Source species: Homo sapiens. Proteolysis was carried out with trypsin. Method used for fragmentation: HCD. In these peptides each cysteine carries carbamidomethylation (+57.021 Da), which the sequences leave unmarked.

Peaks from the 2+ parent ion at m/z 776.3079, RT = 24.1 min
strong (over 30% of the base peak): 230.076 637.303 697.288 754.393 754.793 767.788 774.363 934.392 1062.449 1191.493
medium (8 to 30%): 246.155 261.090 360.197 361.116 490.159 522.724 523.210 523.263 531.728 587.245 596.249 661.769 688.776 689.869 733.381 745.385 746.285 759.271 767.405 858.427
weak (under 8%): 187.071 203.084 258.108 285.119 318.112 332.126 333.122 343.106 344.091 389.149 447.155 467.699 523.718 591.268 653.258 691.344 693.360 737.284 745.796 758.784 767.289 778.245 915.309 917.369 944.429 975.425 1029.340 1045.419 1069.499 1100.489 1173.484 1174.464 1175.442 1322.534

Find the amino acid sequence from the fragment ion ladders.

The precursor sits at m/z 776.3079 with charge 2+, so the neutral mass is 1550.601 Da.

y ladder (C-terminus first), start = water + proton (19.018):
y2 246.155: +227.137 = a gap that may be A + R, or L/I + N, or Q + V (this step gives no order)
y3 360.197: +114.042 = N
y4 523.263: +163.066 = Y
y5 637.303: +114.040 = N
y6 774.363: +137.060 = H
y7 934.392: +160.029 = C(+57.02)
y8 1062.449: +128.057 = Q
y9 1191.493: +129.044 = E
y10 1322.534: +131.041 = M
The last y ion falls 229.07 short of MH+, which corresponds to a gap that may be D + N (this step gives no order)

b series read N-terminus first; origin at a proton (1.007):
b2 230.076: +229.069 = a gap that may be D + N (this step gives no order)
b3 361.116: +131.040 = M
b4 490.159: +129.043 = E
b6 778.245: +288.086 = a gap that may be C(+57.02) + Q (this step gives no order)
b7 915.309: +137.064 = H
b8 1029.340: +114.031 = N

Combined: <229.069>MEQCHNYN<227.137>. These steps give only the mass of each gap.

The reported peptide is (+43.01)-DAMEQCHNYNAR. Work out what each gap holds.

(+43.01)-DA weighs 229.070, for the gap of 229.069.
AR weighs 227.138, for the gap of 227.137.
Peptide mass: 1550.599 Da (calculated).

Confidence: almost certain, 99%
What each peak is: 246.16 = y_2, 360.20 = y_3, 523.26 = y_4, 637.30 = y_5, 774.36 = y_6, 934.39 = y_7, 467.70 = y_7^2, 1062.45 = y_8, 531.73 = y_8^2, 1191.49 = y_9, 596.25 = y_9^2, 1322.53 = y_10, 661.77 = y_10^2, 697.29 = y_11^2, 230.08 = b_2, 361.12 = b_3, 490.16 = b_4, 778.25 = b_6, 915.31 = b_7, 1029.34 = b_8, 917.37 = y_7-17, 1045.42 = y_8-17, 523.21 = y_8-17^2, 1173.48 = y_9-18, 1174.46 = y_9-17, 587.25 = y_9-18^2, 653.26 = y_10-17^2, 688.78 = y_11-17^2, 343.11 = b_3-18, 333.12 = a_3, 767.79 = parent-17^2, 203.08 = int AM, 258.11 = int EQ, 261.09 = int ME, 332.13 = int AME, 389.15 = int MEQ